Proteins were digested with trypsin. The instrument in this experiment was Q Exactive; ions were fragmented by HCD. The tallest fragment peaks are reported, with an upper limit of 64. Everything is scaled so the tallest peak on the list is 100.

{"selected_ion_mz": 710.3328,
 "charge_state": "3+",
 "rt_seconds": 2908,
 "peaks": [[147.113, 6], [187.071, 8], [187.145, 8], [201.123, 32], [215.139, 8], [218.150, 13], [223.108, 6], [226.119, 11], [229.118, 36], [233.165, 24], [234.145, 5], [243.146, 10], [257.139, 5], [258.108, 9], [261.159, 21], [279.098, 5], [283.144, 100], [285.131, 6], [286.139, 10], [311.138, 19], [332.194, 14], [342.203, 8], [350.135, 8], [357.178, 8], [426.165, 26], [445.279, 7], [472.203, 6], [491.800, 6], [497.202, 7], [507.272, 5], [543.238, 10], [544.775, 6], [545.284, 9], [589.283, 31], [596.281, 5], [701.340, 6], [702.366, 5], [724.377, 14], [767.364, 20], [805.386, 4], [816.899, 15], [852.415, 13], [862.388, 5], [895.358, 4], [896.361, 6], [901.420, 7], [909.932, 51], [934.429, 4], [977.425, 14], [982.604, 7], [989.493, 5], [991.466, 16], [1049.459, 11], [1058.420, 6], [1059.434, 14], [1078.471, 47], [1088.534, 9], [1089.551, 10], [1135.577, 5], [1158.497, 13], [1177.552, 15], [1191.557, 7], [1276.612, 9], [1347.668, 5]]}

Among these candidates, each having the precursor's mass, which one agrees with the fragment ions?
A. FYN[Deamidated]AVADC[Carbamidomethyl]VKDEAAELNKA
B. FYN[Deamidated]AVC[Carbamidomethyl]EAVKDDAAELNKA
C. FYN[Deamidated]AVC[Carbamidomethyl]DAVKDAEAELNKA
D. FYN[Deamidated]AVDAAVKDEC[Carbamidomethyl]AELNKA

Option: D; peptide: FYN[Deamidated]AVDAAVKDEC[Carbamidomethyl]AELNKA. Matches (b and y ions) = 14 for A, 12 for B, 13 for C and 19 for D.

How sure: 99%
Explained peaks:
  218.150 y2
  332.194 y3
  445.279 y4
  805.386 y7
  934.429 y8
  1049.459 y9
  1177.552 y10
  589.283 y10++
  1276.612 y11
  1347.668 y12
  767.364 y14++
  816.899 y15++
  852.415 y16++
  909.932 y17++
  991.466 y18++
  311.138 b2
  426.165 b3
  497.202 b4
  596.281 b5
  201.123 y2-NH3
  701.340 y13-NH3++
  901.420 y17-NH3++
  283.144 a2
  187.071 int N[Deamidated]A
  243.146 int NK
  258.108 int DAA
  279.098 int YN[Deamidated]
  286.139 int N[Deamidated]AV
  350.135 int YN[Deamidated]A
  357.178 int ELN